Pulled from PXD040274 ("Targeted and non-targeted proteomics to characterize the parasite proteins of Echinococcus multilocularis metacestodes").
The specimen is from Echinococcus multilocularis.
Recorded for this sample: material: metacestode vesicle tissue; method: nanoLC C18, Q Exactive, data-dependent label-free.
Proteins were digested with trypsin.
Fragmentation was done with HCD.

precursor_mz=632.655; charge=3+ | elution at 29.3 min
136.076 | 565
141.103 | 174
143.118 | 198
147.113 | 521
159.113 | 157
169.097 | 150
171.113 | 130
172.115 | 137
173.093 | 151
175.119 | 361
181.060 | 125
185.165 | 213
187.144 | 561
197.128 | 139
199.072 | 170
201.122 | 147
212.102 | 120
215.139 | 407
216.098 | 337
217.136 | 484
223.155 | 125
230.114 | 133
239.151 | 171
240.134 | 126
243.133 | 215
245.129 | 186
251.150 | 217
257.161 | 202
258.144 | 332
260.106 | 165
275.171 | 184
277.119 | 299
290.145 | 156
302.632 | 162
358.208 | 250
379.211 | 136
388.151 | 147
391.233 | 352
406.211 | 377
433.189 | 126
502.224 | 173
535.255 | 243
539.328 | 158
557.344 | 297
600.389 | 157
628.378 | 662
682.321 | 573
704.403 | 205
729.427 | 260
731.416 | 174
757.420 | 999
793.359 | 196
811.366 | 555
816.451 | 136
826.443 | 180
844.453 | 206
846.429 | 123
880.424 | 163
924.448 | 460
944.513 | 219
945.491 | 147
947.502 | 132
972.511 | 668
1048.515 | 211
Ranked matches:
1) VRVTTAESQLEFEMQK | almost certain, 99%
PTMs: none
Molecular formula: C81H134N22O28S
Bonds covered: 11 of 15
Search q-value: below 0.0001
Source protein: Antigen II/3 (elp, Q05768)
Position in protein: 12-27
Species: Echinococcus multilocularis
Order not shown by the fragments: V1-T5
Fragment assignments: 757.420 (b7), 972.511 (b9), 628.378 (b6), 682.321 (y5), 811.366 (y6), 147.113 (y1), 924.448 (y7), 215.139 (int LE-CO), 406.211 (y3), 216.098 (int SQ), 258.144 (y2-NH3), 277.119 (int EF), 557.344 (b5), 729.427 (a7), 535.255 (y4), 944.513 (a9), 243.133 (int LE), 844.453 (b8), 257.161 (y2-H2O), 793.359 (y6-H2O), 275.171 (y2), 826.443 (b8-H2O), 239.151 (b2-NH3), 260.106 (int MQ), 539.328 (b5-H2O), 173.093 (int TA), 201.122 (int VT), 379.211 (b7²⁺)